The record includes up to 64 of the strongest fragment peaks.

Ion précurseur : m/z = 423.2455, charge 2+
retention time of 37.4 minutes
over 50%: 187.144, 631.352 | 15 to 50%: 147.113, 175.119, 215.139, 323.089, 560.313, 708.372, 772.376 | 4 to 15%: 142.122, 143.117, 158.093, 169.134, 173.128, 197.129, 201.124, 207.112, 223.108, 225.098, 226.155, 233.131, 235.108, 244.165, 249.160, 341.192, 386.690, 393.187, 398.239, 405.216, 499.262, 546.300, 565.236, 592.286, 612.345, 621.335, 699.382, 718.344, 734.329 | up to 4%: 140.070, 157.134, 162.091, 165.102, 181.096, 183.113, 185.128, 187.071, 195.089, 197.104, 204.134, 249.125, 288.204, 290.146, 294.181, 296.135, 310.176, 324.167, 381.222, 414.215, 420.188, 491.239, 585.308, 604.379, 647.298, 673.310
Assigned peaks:
| m/z | ion |
|---|---|
| 175.119 | y1 +R |
| 288.204 | y2 +I |
| 560.313 | y5 +GSQ |
| 631.352 | y6 +A |
| 215.139 | b2 +TL |
| 158.093 | y1-NH3 |
| 197.129 | b2-H2O |
| 187.144 | a2 |
| 157.134 | internal-LA-CO |
| 185.128 | internal-LA |
Top hit: TLAGSQIR
Confidence in the match: high
Not ruled out: n/a
Mods: none
Formula: C35H64N12O12
Theoretical neutral mass: 844.4767 Da
Error: -0.3 ppm
Protein match: Aldehyde oxidase 1 (Aox1, Q9Z0U5)
Measured neutral mass: 844.476 Da

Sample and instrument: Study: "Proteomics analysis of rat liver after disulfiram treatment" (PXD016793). Sample species: Rattus norvegicus. Recorded for this sample: strain: Sprague-Dawley; material: liver; treatment: disulfiram; dose: 100 mg/kg body weight; medium: standard diet; time: 12 weeks. Digestion protease: trypsin. Peptides were fragmented with HCD and the spectra were recorded on Q Exactive.